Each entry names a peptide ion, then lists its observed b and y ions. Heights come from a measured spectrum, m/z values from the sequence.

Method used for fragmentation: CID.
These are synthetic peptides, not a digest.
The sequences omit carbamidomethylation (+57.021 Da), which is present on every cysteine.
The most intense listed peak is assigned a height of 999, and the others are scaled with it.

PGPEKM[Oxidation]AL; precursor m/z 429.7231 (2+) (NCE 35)
132.1019 50 y_1
155.0815 210 b_2
203.1390 110 y_2
252.1343 10 b_3
328.6573 60 b_6^2
350.1744 300 y_3
352.6860 999 y_6^2
364.1758 529 b_7^2
381.1768 589 b_4
478.2694 210 y_4
509.2718 290 b_5
607.3120 30 y_5
656.3073 70 b_6
704.3647 539 y_6
727.3444 70 b_7
761.3862 340 y_7

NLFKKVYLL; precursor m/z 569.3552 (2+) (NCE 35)
228.1343 367 b_2
245.1860 235 y_2
316.2000 29 b_5^2
365.7342 15 b_6^2
375.2027 514 b_3
408.2493 73 y_3
447.2658 147 b_7^2
455.7917 646 y_7^2
503.2976 250 b_4
503.8078 206 b_8^2
507.3177 29 y_4
512.3337 206 y_8^2
631.3926 103 b_5
635.4127 294 y_5
730.4610 309 b_6
763.5076 558 y_6
893.5244 411 b_7
910.5760 999 y_7
1006.6084 73 b_8

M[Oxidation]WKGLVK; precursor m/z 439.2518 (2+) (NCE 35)
147.1128 300 y_1
246.1812 133 y_2
272.6945 33 y_5^2
316.6649 67 b_5^2
334.1220 166 b_2
359.2653 22 y_3
366.1991 89 b_6^2
416.2867 522 y_4
462.2169 33 b_3
519.2384 44 b_4
544.3817 511 y_5
632.3225 244 b_5
730.4610 111 y_6
731.3909 999 b_6

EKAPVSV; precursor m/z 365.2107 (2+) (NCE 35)
118.0863 220 y_1
205.1183 649 y_2
258.1448 50 b_2
306.6712 110 b_6^2
472.2766 170 y_5
525.3031 939 b_5
612.3351 999 b_6

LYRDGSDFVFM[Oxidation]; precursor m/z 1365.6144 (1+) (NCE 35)
433.2558 20 b_3
548.2827 100 b_4
807.3632 999 b_7
954.4316 20 b_8
1053.5000 60 b_9
1089.4669 20 y_9
1200.5684 360 b_10

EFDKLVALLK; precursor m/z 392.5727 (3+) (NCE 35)
147.1128 10 y_1
187.1441 10 y_3^2
222.6627 130 y_4^2
260.1969 80 y_2
272.1969 60 y_5^2
328.7389 10 y_6^2
373.2809 150 y_3
444.3181 999 y_4
450.2999 80 y_8^2
543.3865 80 y_5

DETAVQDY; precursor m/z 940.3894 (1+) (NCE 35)
346.1245 70 b_3
417.1616 280 b_4
425.1667 599 y_3
516.2300 999 b_5
524.2351 290 y_4
595.2722 130 y_5
644.2886 599 b_6
696.3199 370 y_6
759.3156 949 b_7
825.3625 10 y_7

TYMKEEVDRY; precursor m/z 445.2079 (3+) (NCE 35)
182.0812 10 y_1
265.1183 80 b_2
391.6731 10 b_6^2
453.2092 30 y_3
469.7325 30 y_7^2
535.2527 999 y_8^2
552.2776 20 y_4
576.7713 20 b_9^2
616.7844 80 y_9^2
810.3629 20 y_6